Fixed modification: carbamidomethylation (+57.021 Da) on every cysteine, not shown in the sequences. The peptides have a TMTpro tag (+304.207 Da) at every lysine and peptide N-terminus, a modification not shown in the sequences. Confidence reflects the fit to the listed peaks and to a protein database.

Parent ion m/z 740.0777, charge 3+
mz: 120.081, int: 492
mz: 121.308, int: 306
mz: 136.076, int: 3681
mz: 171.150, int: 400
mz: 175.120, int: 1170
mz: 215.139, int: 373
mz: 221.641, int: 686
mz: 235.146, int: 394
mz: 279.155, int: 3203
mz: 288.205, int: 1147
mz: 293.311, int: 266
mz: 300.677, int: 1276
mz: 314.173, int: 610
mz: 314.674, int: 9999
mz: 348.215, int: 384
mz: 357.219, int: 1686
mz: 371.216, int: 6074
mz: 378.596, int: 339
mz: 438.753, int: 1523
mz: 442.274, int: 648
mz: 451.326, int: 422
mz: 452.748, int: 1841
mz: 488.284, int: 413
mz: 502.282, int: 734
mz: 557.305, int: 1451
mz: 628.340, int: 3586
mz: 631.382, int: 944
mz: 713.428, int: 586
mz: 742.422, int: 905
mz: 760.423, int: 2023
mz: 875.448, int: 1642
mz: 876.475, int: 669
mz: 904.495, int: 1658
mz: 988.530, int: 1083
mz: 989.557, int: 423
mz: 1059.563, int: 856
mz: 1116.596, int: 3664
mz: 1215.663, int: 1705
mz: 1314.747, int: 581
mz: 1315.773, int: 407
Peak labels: imm(Y) = 136.08 | y1 = 175.12 | TL internal = 215.14 | b1^2 = 221.64 | b2^2 = 279.16 | y2 = 288.21 | b3^2 = 314.67 | b4^2 = 371.22 | b1 = 442.27 | b5^2 = 452.75 | b6^2 = 502.28 | b2 = 557.31 | b3 = 628.34 | y5 = 631.38 | y6 = 760.42 | y7 = 875.45 | b5 = 904.50 | y8 = 988.53 | y9 = 1059.56 | y10 = 1116.60 | y11 = 1215.66
Peptide call: HDALYVVGALDETLELR
Chance of being right: 99%
Close rivals: nothing close
Modifications: only the fixed ones | Chemical formula: C93[13C]7H161N23[15N]2O31 | Error: +6.6 ppm | Matched intensity: 80% | Bond coverage: 14 of 16 | Measured neutral mass: 2217.211 Da | Order taken from the database: T13-E15

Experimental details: The analysed material came from Mus musculus. The digesting enzyme was trypsin. Data acquired on Orbitrap Fusion Lumos.